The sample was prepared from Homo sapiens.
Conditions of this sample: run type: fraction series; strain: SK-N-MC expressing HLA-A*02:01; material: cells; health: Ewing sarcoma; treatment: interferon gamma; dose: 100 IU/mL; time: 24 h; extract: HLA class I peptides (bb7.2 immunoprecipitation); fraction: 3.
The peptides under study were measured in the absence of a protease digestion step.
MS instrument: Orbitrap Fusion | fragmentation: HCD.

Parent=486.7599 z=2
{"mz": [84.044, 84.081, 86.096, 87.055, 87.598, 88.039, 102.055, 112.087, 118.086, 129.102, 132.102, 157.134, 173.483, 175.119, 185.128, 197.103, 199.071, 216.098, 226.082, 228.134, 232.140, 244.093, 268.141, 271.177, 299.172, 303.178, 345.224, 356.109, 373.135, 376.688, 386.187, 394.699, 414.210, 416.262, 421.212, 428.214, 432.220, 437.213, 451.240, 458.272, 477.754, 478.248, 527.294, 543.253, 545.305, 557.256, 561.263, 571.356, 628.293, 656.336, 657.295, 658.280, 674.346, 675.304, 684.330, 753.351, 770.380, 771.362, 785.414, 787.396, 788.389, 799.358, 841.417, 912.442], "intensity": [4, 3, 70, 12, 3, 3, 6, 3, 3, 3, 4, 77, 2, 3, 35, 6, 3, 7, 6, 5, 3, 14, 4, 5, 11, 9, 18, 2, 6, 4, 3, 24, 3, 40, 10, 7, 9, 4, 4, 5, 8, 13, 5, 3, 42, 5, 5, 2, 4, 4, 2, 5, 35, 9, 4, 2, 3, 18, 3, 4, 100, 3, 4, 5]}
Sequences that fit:
#1 ALNEEAGRL 0.99
Mods: none
Chemical formula: C40H69N13O15
Explained intensity: 84%
Backbone bonds with an ion: 7 of 8
Source protein: Ubiquitin-conjugating enzyme E2 S (UBE2S, Q16763)
Protein's organism: Homo sapiens
Measured neutral mass: 971.505 Da
Peaks accounted for:
mz,ion
84.04,imm(E-H2O)
86.10,imm(L/I)
87.06,imm(N)
102.06,imm(E)
112.09,imm(R-NH3)
132.10,y1
157.13,a2
185.13,b2
216.10,int. NE-CO
226.08,int. NE-H2O
228.13,int. LN
244.09,int. NE
271.18,a3
299.17,b3
345.22,y3
373.14,int. NEE
386.19,y7-NH3++
394.70,y7++
414.21,int. EAGR
416.26,y4
421.21,b8++
428.21,b4
451.24,y8++
477.75,precursor-H2O++
478.25,precursor-NH3++
527.29,y5-H2O
545.31,y5
557.26,b5
628.29,b6
656.34,y6-H2O
674.35,y6
770.38,y7-H2O
771.36,y7-NH3
788.39,y7
841.42,b8